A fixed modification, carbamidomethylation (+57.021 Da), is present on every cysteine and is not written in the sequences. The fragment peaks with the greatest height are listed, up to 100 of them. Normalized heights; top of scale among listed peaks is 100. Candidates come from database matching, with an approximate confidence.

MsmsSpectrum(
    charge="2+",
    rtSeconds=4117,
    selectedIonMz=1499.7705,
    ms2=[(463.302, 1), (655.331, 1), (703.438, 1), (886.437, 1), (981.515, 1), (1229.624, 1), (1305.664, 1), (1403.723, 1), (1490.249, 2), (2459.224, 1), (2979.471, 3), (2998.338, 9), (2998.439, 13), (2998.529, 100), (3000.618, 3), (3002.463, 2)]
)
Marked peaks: y6 = 703.438, y8 = 981.515, y23^2 = 1229.624, y25-H2O^2 = 1305.664, b15 = 1403.723, parent = 2998.529
Potential peptides:
1. AIADGLNTGAYGTVVSLGEVEDYQLTITK | 60%
Neutral mass: 2997.526 Da

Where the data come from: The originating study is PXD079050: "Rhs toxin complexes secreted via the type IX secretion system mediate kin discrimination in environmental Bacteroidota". The biological source of the sample is Chryseobacterium nematophagum. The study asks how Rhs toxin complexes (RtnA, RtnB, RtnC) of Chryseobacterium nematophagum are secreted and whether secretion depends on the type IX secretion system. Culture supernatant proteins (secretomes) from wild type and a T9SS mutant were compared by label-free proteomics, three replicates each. Protease for the digest: trypsin. Acquired on timsTOF HT.